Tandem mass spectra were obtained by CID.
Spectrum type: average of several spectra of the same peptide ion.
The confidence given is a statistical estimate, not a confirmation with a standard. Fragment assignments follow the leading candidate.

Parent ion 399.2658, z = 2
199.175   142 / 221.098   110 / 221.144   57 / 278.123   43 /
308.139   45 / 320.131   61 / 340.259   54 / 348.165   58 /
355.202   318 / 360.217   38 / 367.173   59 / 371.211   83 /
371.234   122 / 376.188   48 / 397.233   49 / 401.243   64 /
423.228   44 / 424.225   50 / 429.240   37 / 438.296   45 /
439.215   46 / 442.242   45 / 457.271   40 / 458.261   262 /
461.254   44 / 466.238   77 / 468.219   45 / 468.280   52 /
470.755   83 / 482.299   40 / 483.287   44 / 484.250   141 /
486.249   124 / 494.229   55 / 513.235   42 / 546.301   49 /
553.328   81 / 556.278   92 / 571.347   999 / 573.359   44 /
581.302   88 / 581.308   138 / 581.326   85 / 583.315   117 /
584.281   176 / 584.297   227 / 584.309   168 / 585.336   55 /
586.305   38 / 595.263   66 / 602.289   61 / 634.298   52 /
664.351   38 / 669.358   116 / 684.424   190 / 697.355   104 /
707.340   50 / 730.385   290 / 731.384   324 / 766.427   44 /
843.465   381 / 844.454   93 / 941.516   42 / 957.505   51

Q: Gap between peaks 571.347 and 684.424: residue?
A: Peak-to-peak difference 113.077; matches leucine or isoleucine (L/I), residue mass 113.084.

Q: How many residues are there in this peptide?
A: Residue count: 7.

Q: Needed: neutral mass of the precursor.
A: 796.517 Da, obtained as 2 × (m/z − 1.00728).

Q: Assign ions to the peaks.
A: y3 +PVR (371.234); y4 +S (458.261); y5 +L (571.347); y6 +L (684.424); b3 +LLL (340.259); y5-H2O (553.328); a2 (199.175); int LSPV (397.233)

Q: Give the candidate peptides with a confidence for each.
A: LLLSPVR, high